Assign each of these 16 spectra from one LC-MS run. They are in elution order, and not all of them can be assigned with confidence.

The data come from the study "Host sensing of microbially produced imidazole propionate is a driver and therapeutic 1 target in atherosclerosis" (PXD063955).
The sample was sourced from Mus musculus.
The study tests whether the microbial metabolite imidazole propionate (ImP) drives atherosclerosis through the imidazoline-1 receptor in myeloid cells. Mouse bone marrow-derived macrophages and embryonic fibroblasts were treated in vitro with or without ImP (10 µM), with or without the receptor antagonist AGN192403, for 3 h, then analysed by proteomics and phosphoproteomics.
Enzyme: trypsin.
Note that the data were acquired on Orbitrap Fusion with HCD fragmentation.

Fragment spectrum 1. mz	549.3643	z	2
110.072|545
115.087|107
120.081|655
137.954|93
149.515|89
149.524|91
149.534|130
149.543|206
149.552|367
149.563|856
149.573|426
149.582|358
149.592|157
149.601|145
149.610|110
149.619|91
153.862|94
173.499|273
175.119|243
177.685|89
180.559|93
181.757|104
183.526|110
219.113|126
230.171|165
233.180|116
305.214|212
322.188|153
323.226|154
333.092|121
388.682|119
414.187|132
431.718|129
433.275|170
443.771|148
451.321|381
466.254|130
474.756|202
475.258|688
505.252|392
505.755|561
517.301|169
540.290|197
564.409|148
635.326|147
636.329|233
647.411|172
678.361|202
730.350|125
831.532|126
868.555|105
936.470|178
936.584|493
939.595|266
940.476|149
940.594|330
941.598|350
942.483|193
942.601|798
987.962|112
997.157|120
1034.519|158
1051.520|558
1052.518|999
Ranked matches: unknown
Measured neutral mass: 1096.714 Da

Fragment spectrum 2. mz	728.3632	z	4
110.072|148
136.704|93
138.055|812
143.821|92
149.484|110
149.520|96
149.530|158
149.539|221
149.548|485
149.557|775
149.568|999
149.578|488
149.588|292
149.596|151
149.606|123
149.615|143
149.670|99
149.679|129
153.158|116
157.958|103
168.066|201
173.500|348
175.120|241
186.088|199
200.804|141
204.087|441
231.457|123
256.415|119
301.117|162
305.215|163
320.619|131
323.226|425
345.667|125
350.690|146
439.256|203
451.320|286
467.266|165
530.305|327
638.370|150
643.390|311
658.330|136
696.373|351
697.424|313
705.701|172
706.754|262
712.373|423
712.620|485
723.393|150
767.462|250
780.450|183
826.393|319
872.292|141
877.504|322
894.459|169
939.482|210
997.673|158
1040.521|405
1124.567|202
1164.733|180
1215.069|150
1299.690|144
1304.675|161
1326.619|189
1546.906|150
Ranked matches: unknown
Measured neutral mass: 2909.424 Da
Part of the spectrum fits: [+304.2071]-QM[+15.9949]EK[+304.2071]DETVSDC[+57.0215]SPHIANIGR (4+), giving y1 175.120, y5 530.305, y6 643.390, y7 780.450, y8 877.504, y10 1124.567, y12 1326.619

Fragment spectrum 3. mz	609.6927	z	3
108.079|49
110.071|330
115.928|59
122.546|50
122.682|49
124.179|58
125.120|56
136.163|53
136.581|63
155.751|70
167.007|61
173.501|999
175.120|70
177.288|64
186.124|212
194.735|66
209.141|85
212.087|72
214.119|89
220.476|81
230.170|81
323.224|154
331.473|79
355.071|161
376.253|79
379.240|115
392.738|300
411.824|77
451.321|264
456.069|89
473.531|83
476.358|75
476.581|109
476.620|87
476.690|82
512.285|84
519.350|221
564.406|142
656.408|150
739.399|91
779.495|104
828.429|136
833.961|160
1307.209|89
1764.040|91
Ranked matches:
1) [+304.2071]-TLHQYTGSALK[+304.2071] (90%)
Modifications: a TMTpro tag on the N-terminus and a TMTpro tag on K11
Elemental formula: C70[13C]14H137N17[15N]4O23
Theoretical neutral mass: 1826.0547 Da
Error: +0.8 ppm
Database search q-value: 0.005
Protein: E3 ubiquitin-protein ligase UBR2 (Ubr2, Q6WKZ8)
Measured neutral mass: 1826.056 Da
Interpreted peaks:
451.321: y1
564.406: y2
779.495: y5
519.350: b2
656.408: b3
392.738: b4(2+)
110.071: imm H

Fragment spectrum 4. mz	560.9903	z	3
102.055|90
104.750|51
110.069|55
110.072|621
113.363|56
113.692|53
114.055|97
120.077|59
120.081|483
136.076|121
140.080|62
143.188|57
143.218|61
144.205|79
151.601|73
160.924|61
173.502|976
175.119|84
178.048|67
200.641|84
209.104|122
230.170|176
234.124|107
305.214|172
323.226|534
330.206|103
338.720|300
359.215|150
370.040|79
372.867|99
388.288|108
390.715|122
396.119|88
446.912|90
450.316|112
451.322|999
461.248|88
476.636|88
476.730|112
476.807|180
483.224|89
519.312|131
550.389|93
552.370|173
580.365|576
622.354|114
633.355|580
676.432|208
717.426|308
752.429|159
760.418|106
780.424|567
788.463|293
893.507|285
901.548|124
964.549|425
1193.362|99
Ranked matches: unidentified
Measured neutral mass: 1679.949 Da

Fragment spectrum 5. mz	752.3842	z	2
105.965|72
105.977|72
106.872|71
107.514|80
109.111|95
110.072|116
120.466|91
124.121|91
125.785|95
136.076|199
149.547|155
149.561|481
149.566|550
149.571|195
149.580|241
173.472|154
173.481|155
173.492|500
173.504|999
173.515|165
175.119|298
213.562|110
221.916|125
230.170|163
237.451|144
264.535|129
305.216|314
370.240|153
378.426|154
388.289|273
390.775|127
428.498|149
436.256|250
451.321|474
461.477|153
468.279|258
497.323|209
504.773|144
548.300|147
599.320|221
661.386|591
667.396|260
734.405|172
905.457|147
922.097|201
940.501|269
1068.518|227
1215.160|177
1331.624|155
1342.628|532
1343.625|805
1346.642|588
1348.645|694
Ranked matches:
1) [+304.2071]-MYLC[+57.0215]LSQER (35%)
2) another sequence or form (65%)
Measured neutral mass: 1502.754 Da
Interpreted peaks:
175.119: y1
905.457: y7
1068.518: y8
436.256: b1
599.320: b2
136.076: imm Y
305.216: whole tag

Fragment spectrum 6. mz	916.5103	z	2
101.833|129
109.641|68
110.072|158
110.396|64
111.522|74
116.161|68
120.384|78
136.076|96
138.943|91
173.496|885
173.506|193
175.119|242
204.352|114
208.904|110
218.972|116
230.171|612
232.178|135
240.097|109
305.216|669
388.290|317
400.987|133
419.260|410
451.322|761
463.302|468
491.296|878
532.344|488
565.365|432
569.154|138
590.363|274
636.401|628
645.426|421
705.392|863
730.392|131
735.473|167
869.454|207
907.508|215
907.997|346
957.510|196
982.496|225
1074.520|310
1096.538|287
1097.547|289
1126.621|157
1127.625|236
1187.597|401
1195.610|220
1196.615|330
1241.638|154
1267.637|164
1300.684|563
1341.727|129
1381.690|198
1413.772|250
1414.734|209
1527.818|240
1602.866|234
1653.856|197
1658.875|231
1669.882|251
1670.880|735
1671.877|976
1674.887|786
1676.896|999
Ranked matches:
1) [+304.2071]-NILLTNEQLENAR (75%)
2) another sequence or form (25%)
Measured neutral mass: 1831.006 Da
Interpreted peaks:
175.119: y1
730.392: y6
1074.520: y9
1187.597: y10
1300.684: y11
1413.772: y12
419.260: b1
532.344: b2
645.426: b3
907.508: precursor-18(2+)
907.997: precursor-17(2+)
305.216: whole tag

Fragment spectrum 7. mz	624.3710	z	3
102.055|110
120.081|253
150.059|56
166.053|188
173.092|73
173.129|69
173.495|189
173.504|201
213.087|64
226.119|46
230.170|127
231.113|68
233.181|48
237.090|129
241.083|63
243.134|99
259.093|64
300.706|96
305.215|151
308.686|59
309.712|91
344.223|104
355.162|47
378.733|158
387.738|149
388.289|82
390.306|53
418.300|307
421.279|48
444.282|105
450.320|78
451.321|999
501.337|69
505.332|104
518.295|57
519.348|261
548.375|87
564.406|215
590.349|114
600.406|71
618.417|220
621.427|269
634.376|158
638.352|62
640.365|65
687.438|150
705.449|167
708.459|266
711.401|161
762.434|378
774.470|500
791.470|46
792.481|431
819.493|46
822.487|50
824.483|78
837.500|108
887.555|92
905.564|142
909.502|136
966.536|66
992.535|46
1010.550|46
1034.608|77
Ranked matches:
1) [+304.2071]-VTLSSMGRNGLK[+304.2071] (95%)
Modifications: a TMTpro tag on the N-terminus and a TMTpro tag on K12
Elemental formula: C68[13C]14H145N19[15N]4O23S
Theoretical neutral mass: 1870.0955 Da
Error: -2.3 ppm
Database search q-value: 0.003
Measured neutral mass: 1870.091 Da
Interpreted peaks:
451.321: y1
564.406: y2
621.427: y3
505.332: b2
618.417: b3
705.449: b4
792.481: b5
600.406: b3-18
687.438: b4-18
774.470: b5-18
305.215: whole tag

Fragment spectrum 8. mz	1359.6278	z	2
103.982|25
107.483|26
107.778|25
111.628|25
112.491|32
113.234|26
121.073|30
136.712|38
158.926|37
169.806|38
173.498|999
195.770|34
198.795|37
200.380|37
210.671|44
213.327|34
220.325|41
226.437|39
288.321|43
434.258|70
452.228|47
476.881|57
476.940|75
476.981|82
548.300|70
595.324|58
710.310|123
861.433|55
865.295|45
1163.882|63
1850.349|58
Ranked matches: no peptide assigned
Measured neutral mass: 2717.241 Da

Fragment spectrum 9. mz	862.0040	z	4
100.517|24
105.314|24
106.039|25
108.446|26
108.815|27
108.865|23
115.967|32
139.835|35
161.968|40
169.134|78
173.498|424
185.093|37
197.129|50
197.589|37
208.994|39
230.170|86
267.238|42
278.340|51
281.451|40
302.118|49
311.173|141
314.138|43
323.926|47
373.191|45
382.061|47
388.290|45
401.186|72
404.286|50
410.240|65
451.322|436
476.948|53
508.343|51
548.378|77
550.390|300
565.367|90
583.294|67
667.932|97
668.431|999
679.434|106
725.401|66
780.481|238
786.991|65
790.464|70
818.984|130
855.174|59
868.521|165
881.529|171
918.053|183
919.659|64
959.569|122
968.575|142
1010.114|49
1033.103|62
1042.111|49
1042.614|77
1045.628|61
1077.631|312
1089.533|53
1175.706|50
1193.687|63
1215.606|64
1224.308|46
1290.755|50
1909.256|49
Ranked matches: unknown
Measured neutral mass: 3443.987 Da
Part of the spectrum fits: [+304.2071]-VETGVLK[+304.2071]PGM[+15.9949]VVTFAPVNVTTEVK[+304.2071] (4+), giving y1 451.322, y2 550.390, y3 679.434, y4 780.481, b5 790.464, y5 881.529, y9 1290.755

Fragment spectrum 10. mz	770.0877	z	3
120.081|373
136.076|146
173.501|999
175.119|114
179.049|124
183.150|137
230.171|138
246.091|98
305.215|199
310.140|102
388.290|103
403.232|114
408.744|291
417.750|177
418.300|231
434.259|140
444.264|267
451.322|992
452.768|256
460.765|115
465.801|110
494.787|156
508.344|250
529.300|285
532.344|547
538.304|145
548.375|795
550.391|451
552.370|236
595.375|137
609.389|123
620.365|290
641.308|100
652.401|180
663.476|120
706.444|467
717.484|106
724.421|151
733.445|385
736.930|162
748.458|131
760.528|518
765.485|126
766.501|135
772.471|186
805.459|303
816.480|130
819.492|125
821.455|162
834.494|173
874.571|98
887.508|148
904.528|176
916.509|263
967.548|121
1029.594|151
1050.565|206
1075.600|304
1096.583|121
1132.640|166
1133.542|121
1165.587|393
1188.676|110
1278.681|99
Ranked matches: no confident match
Measured neutral mass: 2307.241 Da

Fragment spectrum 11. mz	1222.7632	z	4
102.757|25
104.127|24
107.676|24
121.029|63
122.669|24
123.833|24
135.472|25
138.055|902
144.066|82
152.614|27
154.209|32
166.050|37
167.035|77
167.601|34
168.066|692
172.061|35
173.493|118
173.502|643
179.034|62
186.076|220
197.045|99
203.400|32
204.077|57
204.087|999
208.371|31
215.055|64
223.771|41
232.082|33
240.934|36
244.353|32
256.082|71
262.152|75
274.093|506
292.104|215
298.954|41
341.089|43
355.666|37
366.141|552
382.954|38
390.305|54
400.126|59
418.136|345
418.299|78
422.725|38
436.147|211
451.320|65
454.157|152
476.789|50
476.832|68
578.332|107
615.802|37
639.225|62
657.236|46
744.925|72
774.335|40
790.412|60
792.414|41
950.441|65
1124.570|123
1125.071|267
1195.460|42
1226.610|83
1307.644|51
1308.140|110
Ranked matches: no confident match
Measured neutral mass: 4887.024 Da

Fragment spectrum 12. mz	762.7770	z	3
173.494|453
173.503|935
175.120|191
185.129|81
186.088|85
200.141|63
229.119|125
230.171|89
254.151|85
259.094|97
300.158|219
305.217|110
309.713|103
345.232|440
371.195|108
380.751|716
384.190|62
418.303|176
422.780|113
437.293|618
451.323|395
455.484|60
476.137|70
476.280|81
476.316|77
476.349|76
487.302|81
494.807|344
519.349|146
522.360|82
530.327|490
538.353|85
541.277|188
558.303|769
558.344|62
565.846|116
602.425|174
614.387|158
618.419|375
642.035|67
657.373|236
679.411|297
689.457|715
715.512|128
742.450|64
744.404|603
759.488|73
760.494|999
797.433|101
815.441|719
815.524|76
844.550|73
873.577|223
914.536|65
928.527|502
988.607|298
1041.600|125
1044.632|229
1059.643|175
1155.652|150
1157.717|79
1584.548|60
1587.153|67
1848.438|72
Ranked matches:
1) [+304.2071]-ITVAALDAANLLASVPASQR as its M+1 isotope (90%)
Modifications: a TMTpro tag on the N-terminus
Elemental formula: C94[13C]7H174N26[15N]2O31
Theoretical neutral mass: 2284.3075 Da
Measured neutral mass: 2285.309 Da (M+1 peak)
Interpreted peaks:
175.120: y1
558.303: y5
657.373: y6
744.404: y7
815.441: y8
928.527: y9
1155.652: y11
418.303: b1
519.349: b2
618.419: b3
689.457: b4
760.494: b5
873.577: b6
988.607: b7
1059.643: b8
541.277: y5-17
797.433: y8-18
185.129: int(AL)
186.088: int(AN)
229.119: int(LD)
300.158: int(ALD)
371.195: int(AALD)
384.190: int(PASQ)
305.217: whole tag

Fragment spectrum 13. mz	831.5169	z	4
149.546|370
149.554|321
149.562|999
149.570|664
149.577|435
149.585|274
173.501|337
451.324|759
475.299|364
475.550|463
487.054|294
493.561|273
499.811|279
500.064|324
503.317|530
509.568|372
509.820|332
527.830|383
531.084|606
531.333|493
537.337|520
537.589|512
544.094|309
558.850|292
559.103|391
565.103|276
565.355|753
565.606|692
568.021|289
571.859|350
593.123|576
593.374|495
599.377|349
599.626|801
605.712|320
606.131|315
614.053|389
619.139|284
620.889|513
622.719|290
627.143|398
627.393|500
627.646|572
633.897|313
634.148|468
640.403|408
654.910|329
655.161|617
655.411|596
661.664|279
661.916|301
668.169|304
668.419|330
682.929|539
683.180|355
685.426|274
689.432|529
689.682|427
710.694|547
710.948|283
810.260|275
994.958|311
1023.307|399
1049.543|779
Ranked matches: unknown
Measured neutral mass: 3322.038 Da

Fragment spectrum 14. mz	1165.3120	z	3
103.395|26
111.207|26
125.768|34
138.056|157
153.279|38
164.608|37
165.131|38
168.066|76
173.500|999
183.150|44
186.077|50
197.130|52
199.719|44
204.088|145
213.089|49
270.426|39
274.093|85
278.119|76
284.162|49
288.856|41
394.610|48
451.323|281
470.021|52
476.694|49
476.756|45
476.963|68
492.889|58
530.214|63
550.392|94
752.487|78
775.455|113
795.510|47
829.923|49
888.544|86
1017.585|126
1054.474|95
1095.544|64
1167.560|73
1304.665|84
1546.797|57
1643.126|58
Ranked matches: no peptide assigned
Measured neutral mass: 3492.914 Da

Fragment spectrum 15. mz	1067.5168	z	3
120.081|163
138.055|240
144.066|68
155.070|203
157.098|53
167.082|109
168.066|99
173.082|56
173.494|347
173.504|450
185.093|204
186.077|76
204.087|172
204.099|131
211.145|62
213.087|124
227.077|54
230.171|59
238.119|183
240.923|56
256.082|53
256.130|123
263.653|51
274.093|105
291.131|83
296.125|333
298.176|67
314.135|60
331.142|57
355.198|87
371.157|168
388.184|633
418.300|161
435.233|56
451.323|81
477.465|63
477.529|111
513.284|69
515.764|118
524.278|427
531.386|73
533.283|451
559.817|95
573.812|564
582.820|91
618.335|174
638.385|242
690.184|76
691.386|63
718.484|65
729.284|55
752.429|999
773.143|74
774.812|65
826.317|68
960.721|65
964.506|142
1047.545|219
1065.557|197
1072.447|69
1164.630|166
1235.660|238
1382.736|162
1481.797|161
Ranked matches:
1) [+304.2071]-TTAQGSGGTVS[+79.9663]PHSLGQGSAGEPM[+15.9949]GPK[+304.2071] (15%)
2) [+304.2071]-TTAQGSGGTVSPHS[+79.9663]LGQGSAGEPM[+15.9949]GPK[+304.2071] (5%)
3) [+304.2071]-TTAQGSGGTVSPHSLGQGS[+79.9663]AGEPM[+15.9949]GPK[+304.2071] (5%)
4) another sequence or form (75%)
The fragments leave the site open.
Measured neutral mass: 3199.529 Da
Interpreted peaks (top candidate):
451.323: y1
752.429: y4
964.506: b8
1065.557: b9
1164.630: b10
1047.545: b9-18

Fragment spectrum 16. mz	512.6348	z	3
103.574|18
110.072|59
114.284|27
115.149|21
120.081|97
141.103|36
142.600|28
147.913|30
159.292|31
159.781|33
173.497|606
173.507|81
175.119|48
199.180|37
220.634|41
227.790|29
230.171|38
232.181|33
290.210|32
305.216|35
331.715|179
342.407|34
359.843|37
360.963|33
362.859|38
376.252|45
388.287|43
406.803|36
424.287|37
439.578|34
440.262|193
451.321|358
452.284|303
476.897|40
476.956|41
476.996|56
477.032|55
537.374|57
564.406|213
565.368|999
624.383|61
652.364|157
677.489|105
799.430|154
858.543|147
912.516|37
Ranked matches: not identified
Measured neutral mass: 1534.883 Da